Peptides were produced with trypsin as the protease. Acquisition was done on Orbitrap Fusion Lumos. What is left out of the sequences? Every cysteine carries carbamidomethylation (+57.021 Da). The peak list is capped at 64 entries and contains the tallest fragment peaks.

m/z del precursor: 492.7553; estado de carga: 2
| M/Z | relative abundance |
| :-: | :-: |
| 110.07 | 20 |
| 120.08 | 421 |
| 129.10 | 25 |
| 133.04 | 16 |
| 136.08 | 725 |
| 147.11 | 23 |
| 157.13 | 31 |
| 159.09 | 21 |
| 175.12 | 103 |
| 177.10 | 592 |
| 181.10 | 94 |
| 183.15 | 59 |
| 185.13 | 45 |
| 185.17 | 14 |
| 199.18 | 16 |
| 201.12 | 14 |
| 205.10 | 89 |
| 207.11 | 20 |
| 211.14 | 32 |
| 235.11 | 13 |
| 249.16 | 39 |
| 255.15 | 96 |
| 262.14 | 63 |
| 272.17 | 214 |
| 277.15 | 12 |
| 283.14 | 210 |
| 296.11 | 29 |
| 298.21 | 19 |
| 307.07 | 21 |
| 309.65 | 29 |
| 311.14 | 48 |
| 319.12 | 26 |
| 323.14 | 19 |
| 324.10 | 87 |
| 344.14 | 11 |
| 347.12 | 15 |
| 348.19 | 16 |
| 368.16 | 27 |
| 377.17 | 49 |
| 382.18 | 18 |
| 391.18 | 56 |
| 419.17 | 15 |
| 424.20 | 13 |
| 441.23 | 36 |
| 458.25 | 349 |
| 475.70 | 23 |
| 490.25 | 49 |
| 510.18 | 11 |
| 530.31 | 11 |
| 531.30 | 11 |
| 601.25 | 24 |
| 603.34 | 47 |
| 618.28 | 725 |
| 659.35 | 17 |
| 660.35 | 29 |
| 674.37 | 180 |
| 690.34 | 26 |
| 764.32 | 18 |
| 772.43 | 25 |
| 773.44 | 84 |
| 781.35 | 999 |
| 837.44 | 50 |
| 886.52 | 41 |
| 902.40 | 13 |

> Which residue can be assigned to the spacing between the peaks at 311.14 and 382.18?
A difference of 71.04 is observed; it matches alanine (A), residue mass 71.04.

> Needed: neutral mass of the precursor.
The m/z less the proton mass (1.00728), all multiplied by 2, is 983.496 Da.

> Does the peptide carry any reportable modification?
No, none to report.

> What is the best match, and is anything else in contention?
FYALLDDK (confidence 0.99)

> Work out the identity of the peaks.
147.11,y1
262.14,y2
377.17,y3
490.25,y4
603.34,y5
674.37,y6
837.44,y7
311.14,b2
382.18,b3
129.10,y1-H2O
283.14,a2
298.21,int. ALL
348.19,int. YAL
120.08,immonium F
136.08,immonium Y
Probable co-eluting peptide: GFYCWPR (2+), giving y1 175.12, b2 205.10, y2 272.17, b3 368.16, y3 458.25, y4 618.28, y5 781.35